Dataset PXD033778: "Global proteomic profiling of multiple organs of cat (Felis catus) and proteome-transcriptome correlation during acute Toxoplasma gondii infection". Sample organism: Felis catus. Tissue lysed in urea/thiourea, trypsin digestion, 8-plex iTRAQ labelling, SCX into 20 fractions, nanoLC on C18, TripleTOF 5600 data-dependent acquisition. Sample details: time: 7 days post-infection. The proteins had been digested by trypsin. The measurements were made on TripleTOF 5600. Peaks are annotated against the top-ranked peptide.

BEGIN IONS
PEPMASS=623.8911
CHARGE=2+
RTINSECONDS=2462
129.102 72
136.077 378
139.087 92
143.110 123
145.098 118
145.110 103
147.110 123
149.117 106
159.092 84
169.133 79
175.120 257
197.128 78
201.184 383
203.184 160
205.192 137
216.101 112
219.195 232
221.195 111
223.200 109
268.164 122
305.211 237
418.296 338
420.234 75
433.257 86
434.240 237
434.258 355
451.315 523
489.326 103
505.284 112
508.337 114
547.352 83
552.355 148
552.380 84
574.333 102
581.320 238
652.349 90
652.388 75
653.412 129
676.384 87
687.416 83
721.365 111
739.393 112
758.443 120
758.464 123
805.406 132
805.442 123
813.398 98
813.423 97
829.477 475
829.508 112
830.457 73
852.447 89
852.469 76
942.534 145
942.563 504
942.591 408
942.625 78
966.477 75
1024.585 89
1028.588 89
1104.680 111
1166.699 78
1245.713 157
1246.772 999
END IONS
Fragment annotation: 175.120 y1 +R, 574.333 y6, 687.416 y7 +L, 758.443 y8 +A, 829.477 y9 +A, 418.296 b1 +[iTRAQ8plex]-L, 489.326 b2 +A, 1246.772 prec, 305.211 whole tag
Best match: [iTRAQ8plex]-LAALGASLAR (confidence 90%)
Intensity explained: 25%; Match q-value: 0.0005; Residues the ladder does not order: G5-A9